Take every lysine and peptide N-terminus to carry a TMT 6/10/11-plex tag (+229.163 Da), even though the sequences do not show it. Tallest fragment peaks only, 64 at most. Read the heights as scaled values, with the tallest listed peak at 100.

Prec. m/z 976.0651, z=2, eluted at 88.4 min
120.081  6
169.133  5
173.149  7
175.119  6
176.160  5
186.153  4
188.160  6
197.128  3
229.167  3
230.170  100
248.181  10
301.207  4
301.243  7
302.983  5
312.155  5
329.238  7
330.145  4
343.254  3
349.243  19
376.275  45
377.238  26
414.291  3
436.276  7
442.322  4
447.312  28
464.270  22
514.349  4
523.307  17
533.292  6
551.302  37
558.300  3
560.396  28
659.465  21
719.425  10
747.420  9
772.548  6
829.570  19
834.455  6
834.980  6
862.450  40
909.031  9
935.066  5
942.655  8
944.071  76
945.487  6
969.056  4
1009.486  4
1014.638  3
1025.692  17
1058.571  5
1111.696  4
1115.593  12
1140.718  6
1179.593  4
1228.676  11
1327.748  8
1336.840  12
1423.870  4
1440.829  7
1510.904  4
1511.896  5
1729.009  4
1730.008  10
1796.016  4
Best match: FSSPVDM[Oxidation]LGIVLAK (99%)
Modifications: oxidation on M7
Intensity explained: 83%
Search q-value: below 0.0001
Source protein: Nebulin (NEB, F6U1P4)
Location: 3568-3581
Measured neutral mass: 1950.116 Da
Residues the ladder does not order: P4-V5
Fragment annotation:
120.081	F immonium
169.133	int PV-CO
197.128	int PV
230.170	tag ion
312.155	int PVD
349.243	a1
376.275	y1
377.238	b1
436.276	a2
447.312	y2
464.270	b2
523.307	a3
533.292	b3-H2O
551.302	b3
560.396	y3
659.465	y4
719.425	a5
747.420	b5
772.548	y5
829.570	y6
834.455	a6
862.450	b6
942.655	y7
944.071	precursor-CH4SO^2
945.487	b7-CH4SO
1009.486	b7
1025.692	y8-CH4SO
1058.571	b8-CH4SO
1115.593	b9-CH4SO
1140.718	y9-CH4SO
1179.593	b9
1228.676	b10-CH4SO
1327.748	b11-CH4SO
1336.840	y11-CH4SO
1423.870	y12-CH4SO
1440.829	b12-CH4SO
1510.904	y13-CH4SO
1511.896	y13-CH4SO M+1

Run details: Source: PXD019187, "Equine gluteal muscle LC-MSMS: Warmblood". Origin (species): Equus caballus. Snap-frozen gluteal muscle in RIPA buffer; FASP trypsin digest; C18 desalting; TMT10 labelling, pooled; OFFGEL fractionation into 12 fractions; EASY-nLC 1200 C18 nano-LC; Q Exactive HF-X, top 20 HCD. Recorded for this sample: strain: Warmblood; material: gluteus medius muscle; mixed groups: myofibrillar myopathy and control horses in one TMT10 set; extract: RIPA buffer protein extract, tryptic peptides. Enzyme used for proteolysis: trypsin.